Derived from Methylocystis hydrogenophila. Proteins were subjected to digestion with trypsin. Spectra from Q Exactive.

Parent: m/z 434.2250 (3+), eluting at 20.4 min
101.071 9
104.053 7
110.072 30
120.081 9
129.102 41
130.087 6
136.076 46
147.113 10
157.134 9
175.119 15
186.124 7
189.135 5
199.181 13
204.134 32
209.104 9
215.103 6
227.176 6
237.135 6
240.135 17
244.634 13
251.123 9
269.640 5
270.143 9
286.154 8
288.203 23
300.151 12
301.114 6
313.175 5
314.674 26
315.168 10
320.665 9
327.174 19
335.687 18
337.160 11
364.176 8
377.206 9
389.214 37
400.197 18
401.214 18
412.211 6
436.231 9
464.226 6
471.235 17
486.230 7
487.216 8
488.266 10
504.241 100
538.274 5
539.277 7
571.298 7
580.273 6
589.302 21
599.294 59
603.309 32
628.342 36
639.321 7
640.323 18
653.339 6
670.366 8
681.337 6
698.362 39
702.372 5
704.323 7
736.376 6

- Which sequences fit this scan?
  1. YVHAQVVDGQGK [99%]

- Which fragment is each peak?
  101.071 [imm(Q)]; 110.072 [imm(H)]; 129.102 [y1-H2O]; 130.087 [y1-NH3]; 136.076 [imm(Y)]; 147.113 [y1]; 186.124 [y2-H2O]; 204.134 [y2]; 209.104 [internal HA]; 215.103 [internal VD]; 237.135 [internal VH]; 300.151 [b5^2]; 301.114 [internal DGQ]; 315.168 [y3-NH3]; 337.160 [internal HAQ]; 389.214 [y4]; 400.197 [b3]; 436.231 [internal VHAQ]; 471.235 [b4]; 486.230 [y5-H2O]; 487.216 [y5-NH3]; 504.241 [y5]; 571.298 [a5]; 599.294 [b5]; 603.309 [y6]; 670.366 [a6]; 681.337 [b6-NH3]; 698.362 [b6]; 702.372 [y7]

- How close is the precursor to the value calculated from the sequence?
  m/z calculated: 434.2263. Resulting error: -3.1 ppm.